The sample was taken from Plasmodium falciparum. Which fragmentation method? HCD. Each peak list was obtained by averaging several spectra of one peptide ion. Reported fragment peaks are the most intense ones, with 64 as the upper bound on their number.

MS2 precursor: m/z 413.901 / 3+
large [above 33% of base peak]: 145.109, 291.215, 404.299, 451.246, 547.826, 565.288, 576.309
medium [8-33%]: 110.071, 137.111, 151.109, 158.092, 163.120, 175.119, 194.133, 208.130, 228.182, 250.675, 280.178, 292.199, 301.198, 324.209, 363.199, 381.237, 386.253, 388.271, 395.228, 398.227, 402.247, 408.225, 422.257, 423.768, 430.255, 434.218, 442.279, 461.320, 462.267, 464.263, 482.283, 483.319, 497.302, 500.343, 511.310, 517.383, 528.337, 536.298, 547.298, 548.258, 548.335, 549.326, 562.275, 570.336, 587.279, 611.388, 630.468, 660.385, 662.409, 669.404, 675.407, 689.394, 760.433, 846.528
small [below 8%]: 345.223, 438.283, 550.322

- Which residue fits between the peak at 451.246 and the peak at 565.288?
  Measured gap 114.042 versus residue mass 114.043: a match to asparagine (N).

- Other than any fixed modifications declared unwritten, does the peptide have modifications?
  Yep: an iTRAQ 4-plex tag on the N-terminus, carbamidomethylation on C6 and an iTRAQ 4-plex tag on K7.

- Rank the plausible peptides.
  (+144.10)-RNIFNC(+57.02)K(+144.10)
How sure: 99%

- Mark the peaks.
  - cleaved tag, 145.109
- b1++, 151.109
- b2++, 208.130
- y1, 291.215
- b5++, 395.228
- b2-NH3, 398.227
- parent-NH3+++, 408.225
- y2-NH3, 434.218
- y2, 451.246
- a3, 500.343
- b3-NH3, 511.310
- b3, 528.337
- y3-NH3, 548.258
- y3, 565.288
- b4, 675.407

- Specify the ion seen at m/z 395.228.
  That's b5++ at m/z 395.228, in other words the first 5 residues (RNIFN), charge 2+.

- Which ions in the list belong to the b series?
  b1, b2, b3, b4 and b5.

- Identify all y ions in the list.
  y1, y2 and y3.